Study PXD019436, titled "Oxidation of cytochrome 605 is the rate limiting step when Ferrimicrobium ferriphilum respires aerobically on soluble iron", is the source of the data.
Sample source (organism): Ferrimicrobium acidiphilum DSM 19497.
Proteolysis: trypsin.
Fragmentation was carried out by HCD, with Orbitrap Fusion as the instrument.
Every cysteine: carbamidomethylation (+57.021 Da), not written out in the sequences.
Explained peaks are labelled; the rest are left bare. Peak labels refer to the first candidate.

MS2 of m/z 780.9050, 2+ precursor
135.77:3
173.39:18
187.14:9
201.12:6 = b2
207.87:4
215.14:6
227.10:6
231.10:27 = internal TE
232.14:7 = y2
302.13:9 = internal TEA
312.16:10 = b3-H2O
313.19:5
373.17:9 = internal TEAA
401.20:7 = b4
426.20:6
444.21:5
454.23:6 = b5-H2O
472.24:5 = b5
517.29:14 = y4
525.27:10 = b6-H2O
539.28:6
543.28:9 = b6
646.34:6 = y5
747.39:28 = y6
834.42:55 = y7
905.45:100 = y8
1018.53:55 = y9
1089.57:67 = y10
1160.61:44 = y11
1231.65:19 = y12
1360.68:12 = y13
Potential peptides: {"VTEAAALASTQ[Deamidated]WVGR": "high"}
Formula: C68H109N19O23; Calculated mass: 1559.7944 Da; Precursor mass error: +0.7 ppm; Share of listed intensity explained: 88%; Backbone bonds with an ion: 11 of 14; Taxon: Ferrimicrobium acidiphilum